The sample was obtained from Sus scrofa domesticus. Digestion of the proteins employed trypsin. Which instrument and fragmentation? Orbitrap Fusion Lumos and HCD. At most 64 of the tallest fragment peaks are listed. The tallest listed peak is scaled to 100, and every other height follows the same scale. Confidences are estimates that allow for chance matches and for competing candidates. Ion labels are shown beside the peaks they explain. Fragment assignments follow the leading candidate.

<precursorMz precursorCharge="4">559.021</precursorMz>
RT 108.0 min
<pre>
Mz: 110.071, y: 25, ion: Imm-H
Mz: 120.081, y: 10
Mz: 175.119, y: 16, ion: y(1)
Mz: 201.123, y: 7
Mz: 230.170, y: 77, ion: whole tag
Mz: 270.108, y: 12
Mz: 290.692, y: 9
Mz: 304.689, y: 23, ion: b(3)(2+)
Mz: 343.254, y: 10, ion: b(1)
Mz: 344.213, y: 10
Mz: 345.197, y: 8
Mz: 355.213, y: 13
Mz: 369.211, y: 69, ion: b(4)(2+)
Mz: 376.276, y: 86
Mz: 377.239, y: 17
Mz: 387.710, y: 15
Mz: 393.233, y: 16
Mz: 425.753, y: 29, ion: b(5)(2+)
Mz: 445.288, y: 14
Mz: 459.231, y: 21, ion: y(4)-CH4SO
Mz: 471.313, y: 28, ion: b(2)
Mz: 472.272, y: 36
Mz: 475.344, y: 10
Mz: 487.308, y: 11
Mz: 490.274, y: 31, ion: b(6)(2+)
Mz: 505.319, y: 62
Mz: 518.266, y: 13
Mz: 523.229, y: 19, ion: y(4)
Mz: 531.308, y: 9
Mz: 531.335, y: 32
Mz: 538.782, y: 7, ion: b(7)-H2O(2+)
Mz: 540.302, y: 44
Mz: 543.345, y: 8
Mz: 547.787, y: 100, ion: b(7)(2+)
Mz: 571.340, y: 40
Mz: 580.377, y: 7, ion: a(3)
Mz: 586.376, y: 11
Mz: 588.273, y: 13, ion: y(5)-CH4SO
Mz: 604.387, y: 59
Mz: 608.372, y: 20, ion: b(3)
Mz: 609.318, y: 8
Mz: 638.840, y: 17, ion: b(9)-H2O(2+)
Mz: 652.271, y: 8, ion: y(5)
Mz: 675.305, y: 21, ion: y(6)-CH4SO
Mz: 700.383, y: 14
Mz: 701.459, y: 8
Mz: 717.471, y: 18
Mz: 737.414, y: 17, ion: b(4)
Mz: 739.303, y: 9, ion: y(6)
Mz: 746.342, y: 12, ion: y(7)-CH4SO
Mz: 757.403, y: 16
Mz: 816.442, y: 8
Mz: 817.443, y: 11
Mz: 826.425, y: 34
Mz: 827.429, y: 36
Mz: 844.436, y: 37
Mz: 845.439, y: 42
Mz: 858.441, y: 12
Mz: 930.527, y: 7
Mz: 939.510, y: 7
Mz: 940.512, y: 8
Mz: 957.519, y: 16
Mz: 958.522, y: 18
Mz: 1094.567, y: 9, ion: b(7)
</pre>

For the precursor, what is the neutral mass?
2232.055 Da, the result of (m/z minus 1.00728) times 4.

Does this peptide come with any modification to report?
Yes, it carries a TMT 6/10/11-plex tag on the N-terminus and oxidation on M15.

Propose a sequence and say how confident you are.
[TMT6plex]-LQHELEDVTEASESM[Oxidation]NR, probability 0.99
Probable second peptide in the scan: [TMT6plex]-NAGVEGSLIVEK[TMT6plex], charge 3, m/z 558.67; its peaks: 376.276: y(1), 472.272: b(3), 505.319: y(2), 571.340: b(4), 604.387: y(3), 700.383: b(5), 717.471: y(4), 757.403: b(6), 844.436: b(7), 957.519: b(8)